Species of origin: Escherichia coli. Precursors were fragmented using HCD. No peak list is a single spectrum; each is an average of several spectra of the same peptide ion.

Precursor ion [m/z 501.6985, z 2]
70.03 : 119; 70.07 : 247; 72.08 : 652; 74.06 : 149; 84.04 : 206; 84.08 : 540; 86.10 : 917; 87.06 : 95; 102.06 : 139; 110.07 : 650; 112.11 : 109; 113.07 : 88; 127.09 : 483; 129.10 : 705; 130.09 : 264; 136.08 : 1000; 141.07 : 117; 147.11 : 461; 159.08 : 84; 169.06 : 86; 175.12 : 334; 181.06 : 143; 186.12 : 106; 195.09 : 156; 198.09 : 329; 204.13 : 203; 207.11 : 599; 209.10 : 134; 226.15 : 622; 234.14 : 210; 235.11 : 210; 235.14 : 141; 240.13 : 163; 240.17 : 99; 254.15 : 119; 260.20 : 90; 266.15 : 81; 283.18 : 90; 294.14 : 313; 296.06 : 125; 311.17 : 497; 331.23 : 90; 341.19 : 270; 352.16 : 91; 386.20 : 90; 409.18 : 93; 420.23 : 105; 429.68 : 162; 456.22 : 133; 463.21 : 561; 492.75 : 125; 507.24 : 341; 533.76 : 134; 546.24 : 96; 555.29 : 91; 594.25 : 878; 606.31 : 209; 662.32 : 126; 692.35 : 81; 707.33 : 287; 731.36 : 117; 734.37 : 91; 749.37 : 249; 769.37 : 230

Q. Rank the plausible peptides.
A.
- S(+79.97)QLMGAC(+57.02)R (prob. 99%)

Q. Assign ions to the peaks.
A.
y1: 175.12
y4: 463.21
y5: 594.25
y6: 707.33
b2: 296.06
b2-H3PO4: 198.09
b3-H3PO4: 311.17
Q-NH3 immonium: 84.04
L/I immonium: 86.10

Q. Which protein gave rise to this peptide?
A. Ribosomal RNA large subunit methyltransferase I (rlmI, P75876), residues 309 to 316.